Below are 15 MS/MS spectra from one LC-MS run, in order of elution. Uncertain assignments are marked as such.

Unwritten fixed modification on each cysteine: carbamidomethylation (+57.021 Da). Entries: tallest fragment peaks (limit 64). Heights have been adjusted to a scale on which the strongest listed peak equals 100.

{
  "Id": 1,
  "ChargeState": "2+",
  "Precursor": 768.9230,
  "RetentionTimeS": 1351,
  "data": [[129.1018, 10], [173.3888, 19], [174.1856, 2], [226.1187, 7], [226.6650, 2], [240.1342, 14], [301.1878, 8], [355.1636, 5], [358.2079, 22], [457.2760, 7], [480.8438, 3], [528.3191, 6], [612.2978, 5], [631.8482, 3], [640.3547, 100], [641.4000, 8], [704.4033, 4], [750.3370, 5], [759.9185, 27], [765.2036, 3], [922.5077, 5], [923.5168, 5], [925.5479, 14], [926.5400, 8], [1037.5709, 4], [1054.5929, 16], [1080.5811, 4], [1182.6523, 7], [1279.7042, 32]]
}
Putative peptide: EKPQQ[Deamidated]GQVLAVGPGK
Estimated confidence: 90%
Runners-up: EKPQQGQ[Deamidated]VLAVGPGK (confidence 5%)
The fragments leave the site open.
Peak labels under the best match:
* 640.3547 = y13^2+
* 1279.7042 = y13
* 759.9185 = precursor-H2O^2+
* 358.2079 = y4
* 1054.5929 = y11
* 925.5479 = y10
* 240.1342 = b2-H2O
* 129.1018 = y1-H2O
* 301.1878 = y3
* 641.4000 = y7
* 1182.6523 = y12
* 226.1187 = int(PQ)
* 457.2760 = y5
* 528.3191 = y6
* 612.2978 = b5
* 355.1636 = int(PQQ[Deamidated])
* 1037.5709 = y11-NH3
* 1080.5811 = b10
* 704.4033 = y14^2+
* 631.8482 = y13-NH3^2+

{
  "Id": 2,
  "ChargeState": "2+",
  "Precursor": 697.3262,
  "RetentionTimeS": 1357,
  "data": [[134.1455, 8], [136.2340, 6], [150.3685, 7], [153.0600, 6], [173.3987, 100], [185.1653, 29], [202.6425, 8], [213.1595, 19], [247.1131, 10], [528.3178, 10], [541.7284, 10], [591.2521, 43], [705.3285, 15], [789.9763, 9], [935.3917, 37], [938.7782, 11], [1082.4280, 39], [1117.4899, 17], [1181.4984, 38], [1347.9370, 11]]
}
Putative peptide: VIVM[Oxidation]DDSSCPVR
Estimated confidence: 90%
Runners-up: n/a
Peak labels:
* 591.2521 = y10^2+
* 1082.4280 = y9
* 1181.4984 = y10
* 935.3917 = y8
* 185.1653 = a2
* 213.1595 = b2
* 247.1131 = int(VM[Oxidation])

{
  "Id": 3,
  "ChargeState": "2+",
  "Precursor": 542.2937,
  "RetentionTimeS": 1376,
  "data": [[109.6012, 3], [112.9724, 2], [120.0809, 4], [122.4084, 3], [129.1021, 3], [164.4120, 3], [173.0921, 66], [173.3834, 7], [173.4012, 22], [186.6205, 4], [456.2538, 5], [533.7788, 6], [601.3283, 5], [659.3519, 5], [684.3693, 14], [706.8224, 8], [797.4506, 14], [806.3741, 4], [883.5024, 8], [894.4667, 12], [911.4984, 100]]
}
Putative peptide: ISRPTELNPG
Estimated confidence: 75%
Runners-up: n/a
Peak labels:
* 911.4984 = b8
* 173.0921 = y2
* 797.4506 = b7
* 684.3693 = b6
* 894.4667 = b8-NH3
* 883.5024 = a8
* 533.7788 = precursor-NH3^2+
* 456.2538 = b8^2+

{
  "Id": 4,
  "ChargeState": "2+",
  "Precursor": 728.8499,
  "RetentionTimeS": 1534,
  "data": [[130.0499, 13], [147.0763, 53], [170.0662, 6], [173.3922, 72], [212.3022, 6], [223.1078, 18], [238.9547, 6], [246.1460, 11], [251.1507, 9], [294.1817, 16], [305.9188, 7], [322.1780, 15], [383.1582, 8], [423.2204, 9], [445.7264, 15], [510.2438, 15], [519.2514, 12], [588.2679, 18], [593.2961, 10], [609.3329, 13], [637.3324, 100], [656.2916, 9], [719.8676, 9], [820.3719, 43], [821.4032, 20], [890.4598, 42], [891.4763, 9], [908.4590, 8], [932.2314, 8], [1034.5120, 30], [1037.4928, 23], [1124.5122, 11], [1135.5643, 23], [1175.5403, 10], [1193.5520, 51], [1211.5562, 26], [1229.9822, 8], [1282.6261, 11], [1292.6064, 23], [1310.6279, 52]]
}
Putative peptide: HITDGLPSSESSVQ
Estimated confidence: 99%
Runners-up: n/a
Peak labels:
* 637.3324 = b6
* 147.0763 = y1
* 1310.6279 = b13
* 1193.5520 = b12-H2O
* 820.3719 = y8
* 1211.5562 = b12
* 1292.6064 = b13-H2O
* 1037.4928 = b10
* 445.7264 = b9-H2O^2+
* 510.2438 = b10-H2O^2+
* 130.0499 = y1-NH3
* 609.3329 = a6
* 519.2514 = b10^2+
* 246.1460 = y2
* 1282.6261 = a13
* 251.1507 = b2
* 908.4590 = b9

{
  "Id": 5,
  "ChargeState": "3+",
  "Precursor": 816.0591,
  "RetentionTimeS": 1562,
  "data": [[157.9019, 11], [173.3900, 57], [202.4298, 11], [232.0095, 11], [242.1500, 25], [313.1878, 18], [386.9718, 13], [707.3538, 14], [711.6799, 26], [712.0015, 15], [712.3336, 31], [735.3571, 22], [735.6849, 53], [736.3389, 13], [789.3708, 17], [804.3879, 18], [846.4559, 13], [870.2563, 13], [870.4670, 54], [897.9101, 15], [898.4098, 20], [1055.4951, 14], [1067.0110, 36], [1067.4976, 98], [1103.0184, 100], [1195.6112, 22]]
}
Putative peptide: IQAPIQ[Deamidated]GHYAEHDDPSSPEVVR
Estimated confidence: 55%
Runners-up: n/a
Peak labels:
* 1103.0184 = y20^2+
* 1067.4976 = y19^2+
* 870.4670 = y8
* 735.6849 = y20^3+
* 712.3336 = y19^3+ isotope
* 242.1500 = b2
* 898.4098 = y16^2+ isotope
* 313.1878 = b3
* 897.9101 = y16^2+
* 712.0015 = y19^3+
* 846.4559 = b8

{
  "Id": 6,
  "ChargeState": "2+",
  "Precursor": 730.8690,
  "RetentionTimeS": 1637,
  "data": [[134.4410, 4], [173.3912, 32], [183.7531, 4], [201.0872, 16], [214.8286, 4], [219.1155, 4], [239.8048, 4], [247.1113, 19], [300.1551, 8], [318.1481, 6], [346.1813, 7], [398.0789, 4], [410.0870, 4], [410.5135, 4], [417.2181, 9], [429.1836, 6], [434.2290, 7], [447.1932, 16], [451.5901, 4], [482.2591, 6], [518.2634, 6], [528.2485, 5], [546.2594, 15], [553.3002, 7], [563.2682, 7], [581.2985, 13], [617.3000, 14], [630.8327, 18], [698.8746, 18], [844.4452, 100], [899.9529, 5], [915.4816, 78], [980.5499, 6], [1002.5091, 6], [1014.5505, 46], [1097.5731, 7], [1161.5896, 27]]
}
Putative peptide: AEVM[Oxidation]VAPALQ[Deamidated]TEGK
Estimated confidence: 98%
Runners-up: n/a
Peak labels:
* 844.4452 = y8
* 915.4816 = y9
* 1014.5505 = y10
* 1161.5896 = y11
* 247.1113 = int(VM[Oxidation])
* 698.8746 = precursor-CH4SO^2+
* 630.8327 = y12^2+
* 447.1932 = b4
* 201.0872 = b2
* 546.2594 = b5
* 617.3000 = b6
* 581.2985 = y11^2+
* 417.2181 = int(VM[Oxidation]VA)
* 300.1551 = b3
* 563.2682 = y5
* 434.2290 = y4
* 553.3002 = b6-CH4SO
* 346.1813 = int(VM[Oxidation]V)
* 518.2634 = a5
* 429.1836 = b4-H2O
* 318.1481 = int(M[Oxidation]VA)
* 528.2485 = b5-H2O
* 219.1155 = int(VM[Oxidation]-CO)

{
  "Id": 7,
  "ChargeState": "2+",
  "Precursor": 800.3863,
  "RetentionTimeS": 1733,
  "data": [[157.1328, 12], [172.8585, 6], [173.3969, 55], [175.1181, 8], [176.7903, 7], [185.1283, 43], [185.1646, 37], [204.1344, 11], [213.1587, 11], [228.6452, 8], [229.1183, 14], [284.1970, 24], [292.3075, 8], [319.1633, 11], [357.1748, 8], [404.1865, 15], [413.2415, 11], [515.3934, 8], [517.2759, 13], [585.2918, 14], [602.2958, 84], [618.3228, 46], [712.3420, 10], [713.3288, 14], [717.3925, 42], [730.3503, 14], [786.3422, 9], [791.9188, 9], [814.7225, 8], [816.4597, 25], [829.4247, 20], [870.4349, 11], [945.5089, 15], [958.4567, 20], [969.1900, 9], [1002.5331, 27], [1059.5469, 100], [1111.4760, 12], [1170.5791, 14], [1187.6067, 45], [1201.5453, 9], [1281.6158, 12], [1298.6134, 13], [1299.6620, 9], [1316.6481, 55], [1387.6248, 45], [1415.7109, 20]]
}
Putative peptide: IVGEN[Deamidated]QQ[Deamidated]VQPWDGK
Estimated confidence: 50%
Runners-up: IVGENQ[Deamidated]Q[Deamidated]VQPWDGK (confidence 45%)
The fragments leave the site open.
Peak labels under the best match:
* 602.2958 = y5
* 1387.6248 = y12
* 185.1646 = a2
* 829.4247 = y7
* 958.4567 = y8
* 730.3503 = y6
* 713.3288 = y6-NH3
* 1281.6158 = b11
* 319.1633 = y3
* 204.1344 = y2
* 213.1587 = b2
* 870.4349 = b8
* 712.3420 = y6-H2O
* 1201.5453 = y10

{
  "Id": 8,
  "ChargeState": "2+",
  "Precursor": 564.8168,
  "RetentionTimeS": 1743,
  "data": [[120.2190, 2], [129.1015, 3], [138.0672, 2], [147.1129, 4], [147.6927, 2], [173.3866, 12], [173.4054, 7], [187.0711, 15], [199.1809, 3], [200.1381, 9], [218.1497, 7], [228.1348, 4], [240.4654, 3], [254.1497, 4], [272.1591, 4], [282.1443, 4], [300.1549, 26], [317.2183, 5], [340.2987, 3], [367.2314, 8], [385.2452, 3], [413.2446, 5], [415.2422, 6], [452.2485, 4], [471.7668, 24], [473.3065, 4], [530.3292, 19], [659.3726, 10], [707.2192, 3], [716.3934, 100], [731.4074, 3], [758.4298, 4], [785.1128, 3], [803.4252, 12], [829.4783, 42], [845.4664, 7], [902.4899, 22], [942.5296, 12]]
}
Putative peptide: Q[Deamidated]GLLGEGGVVAK
Estimated confidence: 99%
Runners-up: n/a
Peak labels:
* 716.3934 = y8
* 829.4783 = y9
* 300.1549 = b3
* 530.3292 = y6
* 187.0711 = b2
* 659.3726 = y7
* 200.1381 = y2-H2O
* 218.1497 = y2
* 415.2422 = y9^2+
* 317.2183 = y3
* 282.1443 = b3-H2O
* 147.1129 = y1
* 452.2485 = b5-H2O
* 473.3065 = y5
* 272.1591 = a3
* 129.1015 = y1-H2O

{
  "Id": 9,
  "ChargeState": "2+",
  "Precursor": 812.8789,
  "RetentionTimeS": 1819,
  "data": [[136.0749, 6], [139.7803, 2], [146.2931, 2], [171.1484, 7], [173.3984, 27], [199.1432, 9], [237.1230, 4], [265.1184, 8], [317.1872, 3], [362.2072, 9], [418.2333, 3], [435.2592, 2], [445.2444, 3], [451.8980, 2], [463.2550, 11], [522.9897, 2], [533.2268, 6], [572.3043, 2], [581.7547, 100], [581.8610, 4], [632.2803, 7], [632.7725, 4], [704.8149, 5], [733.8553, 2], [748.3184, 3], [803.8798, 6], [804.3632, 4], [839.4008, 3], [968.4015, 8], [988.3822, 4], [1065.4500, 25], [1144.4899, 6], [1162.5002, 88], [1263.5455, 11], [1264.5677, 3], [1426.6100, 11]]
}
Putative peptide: VVYTPPGYDDDLDR
Estimated confidence: 90%
Runners-up: n/a
Peak labels:
* 581.7547 = y10^2+
* 1162.5002 = y10
* 1065.4500 = y9
* 1426.6100 = y12
* 463.2550 = b4
* 1263.5455 = y11
* 199.1432 = b2
* 362.2072 = b3
* 968.4015 = y8
* 265.1184 = int(YT)
* 171.1484 = a2
* 632.2803 = y11^2+
* 803.8798 = precursor-H2O^2+
* 1144.4899 = y10-H2O
* 533.2268 = y9^2+
* 136.0749 = imm Y
* 237.1230 = int(YT-CO)
* 804.3632 = precursor-NH3^2+
* 445.2444 = b4-H2O
* 748.3184 = y6
* 435.2592 = a4

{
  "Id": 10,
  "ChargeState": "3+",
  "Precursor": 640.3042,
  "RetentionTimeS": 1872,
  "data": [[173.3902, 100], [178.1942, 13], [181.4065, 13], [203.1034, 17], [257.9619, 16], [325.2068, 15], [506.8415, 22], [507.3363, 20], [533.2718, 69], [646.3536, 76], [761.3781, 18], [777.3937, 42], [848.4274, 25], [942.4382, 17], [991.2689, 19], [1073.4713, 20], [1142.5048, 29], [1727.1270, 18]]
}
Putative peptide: QVHLYEDGEAMIQ[Deamidated]QTR
Estimated confidence: 45%
Runners-up: QVHLYEDGEAMIQQ[Deamidated]TR (confidence 40%)
The fragments leave the site open.
Peak labels under the best match:
* 646.3536 = y5
* 533.2718 = y4
* 777.3937 = y6
* 1142.5048 = b10
* 848.4274 = y7
* 942.4382 = b8

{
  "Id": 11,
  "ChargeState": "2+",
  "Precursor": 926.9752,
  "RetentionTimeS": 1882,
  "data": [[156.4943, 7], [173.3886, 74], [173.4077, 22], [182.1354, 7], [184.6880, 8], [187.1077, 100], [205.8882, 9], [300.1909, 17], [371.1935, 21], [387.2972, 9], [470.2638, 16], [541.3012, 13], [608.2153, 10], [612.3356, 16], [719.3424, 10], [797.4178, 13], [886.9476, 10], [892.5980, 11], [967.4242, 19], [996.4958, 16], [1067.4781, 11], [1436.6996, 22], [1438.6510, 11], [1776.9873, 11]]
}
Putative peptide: VAAEVAAGQQAGNDATVIPA
Estimated confidence: 90%
Runners-up: n/a
Peak labels:
* 187.1077 = y2
* 1436.6996 = b16-H2O
* 371.1935 = b4
* 300.1909 = y3
* 470.2638 = b5
* 996.4958 = b11
* 612.3356 = b7
* 541.3012 = b6
* 797.4178 = b9

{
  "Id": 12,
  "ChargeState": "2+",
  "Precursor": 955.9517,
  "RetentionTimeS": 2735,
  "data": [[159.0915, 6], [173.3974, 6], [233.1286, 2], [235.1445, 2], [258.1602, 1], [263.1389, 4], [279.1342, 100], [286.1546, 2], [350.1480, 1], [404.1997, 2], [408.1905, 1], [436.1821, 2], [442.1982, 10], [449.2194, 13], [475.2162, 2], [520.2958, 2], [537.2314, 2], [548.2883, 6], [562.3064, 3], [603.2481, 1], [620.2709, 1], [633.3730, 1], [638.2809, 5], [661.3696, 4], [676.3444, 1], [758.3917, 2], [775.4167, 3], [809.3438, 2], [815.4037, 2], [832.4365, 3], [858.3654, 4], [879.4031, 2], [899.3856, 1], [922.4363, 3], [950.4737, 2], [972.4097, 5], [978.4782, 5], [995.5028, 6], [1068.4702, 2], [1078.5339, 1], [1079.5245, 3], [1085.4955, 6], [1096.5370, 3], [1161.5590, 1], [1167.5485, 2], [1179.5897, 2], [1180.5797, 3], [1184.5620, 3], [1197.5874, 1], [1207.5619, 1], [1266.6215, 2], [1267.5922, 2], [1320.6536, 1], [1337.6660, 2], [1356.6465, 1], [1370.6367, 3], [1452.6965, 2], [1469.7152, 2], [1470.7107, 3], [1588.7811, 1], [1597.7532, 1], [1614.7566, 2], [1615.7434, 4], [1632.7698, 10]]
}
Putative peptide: VYWVLNGYTTSANYPY
Estimated confidence: 99%
Runners-up: n/a
Peak labels:
* 279.1342 = y2
* 449.2194 = b3
* 1632.7698 = b14
* 442.1982 = y3
* 159.0915 = imm W
* 548.2883 = b4
* 995.5028 = b8
* 978.4782 = b8-NH3
* 1615.7434 = b14-NH3
* 661.3696 = b5
* 263.1389 = b2
* 775.4167 = b6
* 832.4365 = b7
* 1470.7107 = b13 isotope
* 1180.5797 = b10-NH3
* 1096.5370 = b9
* 562.3064 = int(YWVL)
* 1079.5245 = b9-NH3
* 1614.7566 = b14-H2O
* 520.2958 = a4
* 1469.7152 = b13
* 1337.6660 = b12-H2O
* 436.1821 = int(NGYT)
* 235.1445 = a2
* 1179.5897 = b10-H2O
* 1452.6965 = b13-NH3
* 815.4037 = b7-NH3
* 1267.5922 = b11-NH3
* 758.3917 = b6-NH3
* 1266.6215 = b11-H2O
* 286.1546 = int(WV)
* 899.3856 = y8-NH3
* 350.1480 = int(YW)
* 1078.5339 = b9-H2O
* 1197.5874 = b10
* 633.3730 = a5
* 258.1602 = int(WV-CO)

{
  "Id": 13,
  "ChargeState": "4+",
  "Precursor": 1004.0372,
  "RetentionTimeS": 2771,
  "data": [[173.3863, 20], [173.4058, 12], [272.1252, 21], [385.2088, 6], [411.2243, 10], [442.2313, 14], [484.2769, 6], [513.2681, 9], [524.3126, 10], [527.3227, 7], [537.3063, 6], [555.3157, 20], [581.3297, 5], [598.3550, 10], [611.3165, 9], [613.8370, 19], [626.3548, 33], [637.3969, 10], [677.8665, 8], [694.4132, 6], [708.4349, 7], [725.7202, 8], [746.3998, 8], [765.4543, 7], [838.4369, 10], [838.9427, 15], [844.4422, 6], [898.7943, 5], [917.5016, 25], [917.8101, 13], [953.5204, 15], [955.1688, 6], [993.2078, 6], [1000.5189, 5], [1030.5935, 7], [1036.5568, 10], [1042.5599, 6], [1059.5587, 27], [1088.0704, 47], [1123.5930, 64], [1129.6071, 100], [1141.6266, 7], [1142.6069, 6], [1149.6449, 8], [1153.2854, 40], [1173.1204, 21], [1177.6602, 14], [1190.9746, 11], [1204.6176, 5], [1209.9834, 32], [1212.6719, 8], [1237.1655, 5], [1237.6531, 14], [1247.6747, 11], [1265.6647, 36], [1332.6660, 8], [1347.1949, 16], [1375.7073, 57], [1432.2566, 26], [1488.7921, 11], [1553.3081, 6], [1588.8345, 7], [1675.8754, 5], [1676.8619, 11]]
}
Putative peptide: AAELGLAPLAEIIGYGQVAGPDTSLLHQPSNAINDALRR picked at isotope +1
Estimated confidence: 99%
Runners-up: n/a
Peak labels:
* 1129.6071 = y10
* 1123.5930 = y21^2+
* 1375.7073 = y26^2+
* 1088.0704 = y20^2+
* 1153.2854 = y33^3+
* 1265.6647 = y24^2+
* 626.3548 = b7
* 1209.9834 = y35^3+
* 1059.5587 = y19^2+
* 1432.2566 = y27^2+
* 1173.1204 = y22^2+
* 272.1252 = b3
* 555.3157 = b6
* 613.8370 = y11^2+
* 1347.1949 = y25^2+
* 953.5204 = y17^2+
* 442.2313 = b5
* 1190.9746 = y34^3+
* 1488.7921 = y28^2+
* 1247.6747 = y36^3+
* 598.3550 = a7
* 411.2243 = int(PLAE)
* 637.3969 = int(PLAEII)
* 524.3126 = int(PLAEI)
* 746.3998 = y13^2+
* 725.7202 = y20^3+
* 1149.6449 = b12
* 677.8665 = y12^2+
* 1588.8345 = y30^2+
* 527.3227 = a6
* 955.1688 = y27^3+
* 1553.3081 = y29^2+
* 385.2088 = b4
* 537.3063 = b6-H2O
* 1237.1655 = y23^2+

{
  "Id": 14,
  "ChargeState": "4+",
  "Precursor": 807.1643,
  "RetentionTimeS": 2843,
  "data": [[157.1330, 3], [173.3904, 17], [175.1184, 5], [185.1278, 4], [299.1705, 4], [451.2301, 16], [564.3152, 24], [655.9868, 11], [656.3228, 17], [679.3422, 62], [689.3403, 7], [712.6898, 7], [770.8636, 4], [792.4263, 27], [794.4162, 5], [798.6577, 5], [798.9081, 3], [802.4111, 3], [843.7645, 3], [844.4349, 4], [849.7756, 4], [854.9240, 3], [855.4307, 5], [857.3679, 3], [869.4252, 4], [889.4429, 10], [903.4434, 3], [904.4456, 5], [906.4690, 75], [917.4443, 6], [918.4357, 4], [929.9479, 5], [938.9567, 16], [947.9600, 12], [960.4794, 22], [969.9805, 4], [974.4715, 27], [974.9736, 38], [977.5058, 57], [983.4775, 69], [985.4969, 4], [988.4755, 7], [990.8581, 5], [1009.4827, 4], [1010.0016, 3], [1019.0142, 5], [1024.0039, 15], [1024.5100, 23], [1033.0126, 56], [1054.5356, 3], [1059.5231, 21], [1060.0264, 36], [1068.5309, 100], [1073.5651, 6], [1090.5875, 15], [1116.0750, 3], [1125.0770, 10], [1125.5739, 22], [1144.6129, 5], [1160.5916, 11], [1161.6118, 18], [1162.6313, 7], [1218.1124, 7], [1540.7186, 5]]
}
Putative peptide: EQ[Deamidated]NSFLHGITFAGHPVSAAVALANLDIFER
Estimated confidence: 45%
Runners-up: EQN[Deamidated]SFLHGITFAGHPVSAAVALANLDIFER (confidence 40%)
The fragments leave the site open.
Peak labels under the best match:
* 1068.5309 = b21^2+
* 906.4690 = y7
* 983.4775 = b19^2+
* 679.3422 = y5
* 977.5058 = y8
* 1033.0126 = b20^2+
* 974.9736 = b19-NH3^2+
* 1060.0264 = b21-NH3^2+
* 974.4715 = b19-H2O^2+
* 792.4263 = y6
* 564.3152 = y4
* 1024.5100 = b20-H2O^2+ isotope
* 960.4794 = y8-NH3
* 1125.5739 = b22^2+ isotope
* 1059.5231 = b21-H2O^2+
* 656.3228 = b19^3+ isotope
* 938.9567 = b18-H2O^2+
* 451.2301 = y3
* 1090.5875 = y9
* 1024.0039 = b20-H2O^2+
* 947.9600 = b18^2+
* 1160.5916 = b23^2+
* 655.9868 = b19^3+
* 889.4429 = y7-NH3
* 1125.0770 = b22^2+
* 712.6898 = b21^3+
* 1073.5651 = y9-NH3
* 1540.7186 = b14
* 175.1184 = y1
* 185.1278 = int(AL)
* 849.7756 = b25^3+
* 770.8636 = b14^2+
* 1009.4827 = b9-H2O
* 299.1705 = int(LAN)
* 157.1330 = int(AL-CO)
* 903.4434 = b17-H2O^2+
* 1116.0750 = b22-H2O^2+

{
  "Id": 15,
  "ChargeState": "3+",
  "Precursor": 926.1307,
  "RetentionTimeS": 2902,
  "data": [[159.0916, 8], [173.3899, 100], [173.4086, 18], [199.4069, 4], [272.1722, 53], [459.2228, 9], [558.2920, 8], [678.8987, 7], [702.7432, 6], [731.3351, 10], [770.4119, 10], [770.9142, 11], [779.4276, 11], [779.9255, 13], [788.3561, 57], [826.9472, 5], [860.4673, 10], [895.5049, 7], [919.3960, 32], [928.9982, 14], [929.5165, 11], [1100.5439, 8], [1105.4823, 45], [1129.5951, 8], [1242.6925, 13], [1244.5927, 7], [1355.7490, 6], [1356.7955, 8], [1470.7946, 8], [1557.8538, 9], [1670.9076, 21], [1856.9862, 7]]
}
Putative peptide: DIFTVGARPTALLDSLWMGTQDDPR picked at isotope +1
Estimated confidence: 99%
Runners-up: n/a
Peak labels:
* 788.3561 = y7
* 272.1722 = y2
* 1105.4823 = y9
* 919.3960 = y8
* 1670.9076 = b16
* 928.9982 = b17^2+
* 1242.6925 = b12
* 779.9255 = b15^2+ isotope
* 770.9142 = b15-NH3^2+
* 779.4276 = b15^2+
* 731.3351 = y6
* 770.4119 = b15-H2O^2+
* 860.4673 = b8
* 1557.8538 = b15
* 459.2228 = b4-H2O
* 1100.5439 = y20^2+
* 159.0916 = imm W
* 1129.5951 = b11
* 558.2920 = b5-H2O
* 1470.7946 = b14
* 1856.9862 = b17
* 1355.7490 = b13
* 826.9472 = b16-H2O^2+

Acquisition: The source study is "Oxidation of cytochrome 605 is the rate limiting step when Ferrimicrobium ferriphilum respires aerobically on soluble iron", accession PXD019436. The biological source of the sample is Ferrimicrobium acidiphilum DSM 19497. The sample: run type: fraction series; strain: DSM 19497; material: cells; fraction: basic reverse phase fraction 05. Protein cleavage by trypsin. Acquired on Orbitrap Fusion with HCD.